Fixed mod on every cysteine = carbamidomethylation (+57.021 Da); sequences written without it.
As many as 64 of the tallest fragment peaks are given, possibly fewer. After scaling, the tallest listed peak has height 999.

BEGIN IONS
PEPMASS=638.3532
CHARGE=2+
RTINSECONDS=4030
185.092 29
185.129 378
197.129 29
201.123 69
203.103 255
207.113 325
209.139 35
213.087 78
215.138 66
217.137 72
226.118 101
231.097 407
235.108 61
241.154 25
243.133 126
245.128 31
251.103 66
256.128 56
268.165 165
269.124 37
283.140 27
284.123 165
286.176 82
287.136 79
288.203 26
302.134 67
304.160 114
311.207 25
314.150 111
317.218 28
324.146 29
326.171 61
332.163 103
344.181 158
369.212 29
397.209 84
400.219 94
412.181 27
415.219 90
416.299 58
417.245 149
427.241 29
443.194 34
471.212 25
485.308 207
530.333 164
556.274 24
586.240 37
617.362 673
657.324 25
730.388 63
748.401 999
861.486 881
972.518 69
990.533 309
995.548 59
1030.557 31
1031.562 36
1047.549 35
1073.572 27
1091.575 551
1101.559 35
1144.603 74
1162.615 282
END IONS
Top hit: IATELMSLIER
ID confidence: 99%
PTMs: none | Chemical formula: C55H98N14O18S | Theoretical neutral mass: 1274.6904 Da | Error: +1.1 ppm | Intensity explained: 79% | Backbone bonds with an ion: 9 of 10 | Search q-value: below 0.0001 | Taxon: Leishmania mexicana | Order taken from the database: E10-R11
Peak assignments: 185.129: b2, 201.123: internal SL, 203.103: internal TE-CO, 213.087: internal TE-H2O, 215.138: internal EL-CO, 231.097: internal TE, 243.133: internal EL, 268.165: b3-H2O, 284.123: internal ATE-H2O, 286.176: b3, 287.136: y2-NH3, 302.134: internal ATE, 304.160: y2, 326.171: internal TEL-H2O, 332.163: internal LMS, 344.181: internal TEL, 397.209: b4-H2O, 400.219: y3-NH3, 415.219: b4, 417.245: y3, 530.333: y4, 617.362: y5, 730.388: y6-H2O, 748.401: y6, 861.486: y7, 972.518: y8-H2O, 990.533: y8, 1073.572: y9-H2O, 1091.575: y9, 1144.603: y10-H2O, 1162.615: y10

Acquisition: Biological source: Leishmania mexicana MHOM/GT/2001/U1103. Sample conditions: strain: MHOM/GT/2001/U1103 Cas9 T7; material: flagellar skeletons (axonemes) of promastigotes; genotype: parental (Cas9 T7); extract: detergent- and salt-insoluble flagellar skeleton fraction. Protease: trypsin. Instrument: Q Exactive (fragmentation by HCD).